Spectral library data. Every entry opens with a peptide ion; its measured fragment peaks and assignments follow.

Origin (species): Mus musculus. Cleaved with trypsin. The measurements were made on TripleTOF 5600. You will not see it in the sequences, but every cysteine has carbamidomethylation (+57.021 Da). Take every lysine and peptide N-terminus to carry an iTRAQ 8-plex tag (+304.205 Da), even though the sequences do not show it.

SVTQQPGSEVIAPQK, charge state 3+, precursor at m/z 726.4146
139.09 : 5
141.10 : 8
143.11 : 5
145.10 : 6
147.11 : 4
149.12 : 4
155.08 : 10 "int(PG)"
160.09 : 14
162.09 : 31
183.12 : 4
199.07 : 9 "int(SE-H2O)"
201.18 : 18
203.18 : 8
205.19 : 6
207.15 : 5
215.12 : 4
217.08 : 5 "int(SE)"
219.19 : 14
221.20 : 5
223.20 : 7
224.10 : 17 "int(PGS-H2O)"
226.12 : 8 "int(QP)"
229.12 : 4
230.12 : 4 "int(TQ)"
242.11 : 16 "int(PGS)"
257.12 : 4 "int(QQ)"
305.21 : 12
308.13 : 4
312.13 : 4
316.15 : 4 "int(SEV)"
325.15 : 8
330.20 : 4 "y3-NH3^2+"
335.14 : 5
340.16 : 4
341.15 : 4
343.16 : 6
344.17 : 11
353.15 : 33
371.15 : 25
371.17 : 11
374.23 : 14 "y4^2+"
392.24 : 31 "b1"
410.27 : 7
441.21 : 4
442.23 : 8
451.30 : 13
451.32 : 41 "y1"
452.22 : 8
463.32 : 6 "a2"
470.22 : 9
470.24 : 4
473.30 : 9 "b2-H2O"
491.31 : 36 "b2"
491.33 : 9
536.30 : 4
562.33 : 6
562.36 : 8 "y2-NH3"
574.33 : 4
574.35 : 9 "b3-H2O"
579.37 : 9 "y2"
583.31 : 4 "int(PGSEVI)"
592.35 : 9
592.37 : 17 "b3"
658.42 : 5
676.43 : 97 "y3"
676.45 : 28
702.39 : 6
702.41 : 4 "b4-H2O"
702.42 : 7
720.40 : 15
720.43 : 36 "b4"
737.44 : 9
737.47 : 8
747.45 : 5
747.47 : 33 "y4"
747.51 : 6
820.46 : 7
820.50 : 11
848.45 : 52
848.47 : 4
848.48 : 100 "b5"
848.52 : 12
856.51 : 13
856.54 : 10
860.53 : 9
860.56 : 11 "y5"
1002.54 : 4
1002.56 : 4 "b7"
1016.40 : 4
1071.58 : 4 "b8-H2O"
1200.60 : 5
1200.63 : 4 "b9-H2O"
1218.60 : 9
1218.65 : 8 "b9"
1219.63 : 7
1219.68 : 4
1317.70 : 6 "b10"
1317.73 : 4
1320.62 : 5
2177.10 : 9
Confidence in the match: 99%

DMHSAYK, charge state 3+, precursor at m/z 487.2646
110.07 : 42 "Imm-H"
136.07 : 5 "Imm-Y"
139.09 : 3
141.09 : 6
143.10 : 9
145.10 : 5
147.11 : 8
153.11 : 3
158.08 : 12
158.10 : 3
160.09 : 100
160.11 : 3
161.11 : 7
162.09 : 20
163.11 : 4
166.10 : 3
169.10 : 3
171.10 : 5
175.12 : 3
176.11 : 3
189.11 : 3
201.18 : 17
203.18 : 8
205.19 : 4
219.19 : 8
221.19 : 6
223.20 : 4
269.11 : 4
297.21 : 2
305.21 : 6 "intact tag"
313.18 : 9
317.17 : 2
317.20 : 10
318.19 : 3
321.20 : 2
322.24 : 3
323.22 : 5
323.23 : 3
328.18 : 2
330.68 : 3
331.17 : 2
345.21 : 3
347.19 : 5
362.27 : 4
365.19 : 3
366.27 : 3
376.25 : 3
379.18 : 2 "b4-H2O^2+"
379.19 : 2
388.18 : 3 "b4^2+"
388.23 : 2
414.70 : 2 "b5-H2O^2+"
419.23 : 2
419.25 : 2
420.23 : 64 "b1"
429.24 : 3
440.26 : 2
451.31 : 10 "y1"
451.33 : 6
461.28 : 2
472.27 : 2
481.25 : 2 "precursor-H2O^3+"
505.28 : 2
511.32 : 2
516.25 : 2
517.33 : 2
523.29 : 14 "a2"
546.28 : 2
550.28 : 2
551.28 : 24 "b2"
552.31 : 2
559.35 : 2
590.33 : 2
599.37 : 2
605.31 : 2
613.37 : 2
614.37 : 5
614.39 : 2 "y2"
616.37 : 2
638.36 : 2
651.36 : 2
660.33 : 3 "a3"
663.36 : 2
669.32 : 2
685.42 : 4 "y3"
688.31 : 2
688.33 : 4 "b3"
690.40 : 2
723.43 : 2
725.39 : 2
754.47 : 2
772.46 : 5 "y4"
800.40 : 3
824.52 : 2
869.60 : 4
945.59 : 2
972.61 : 5
1067.63 : 2
1137.57 : 2
1519.79 : 2
Confidence in the match: 99%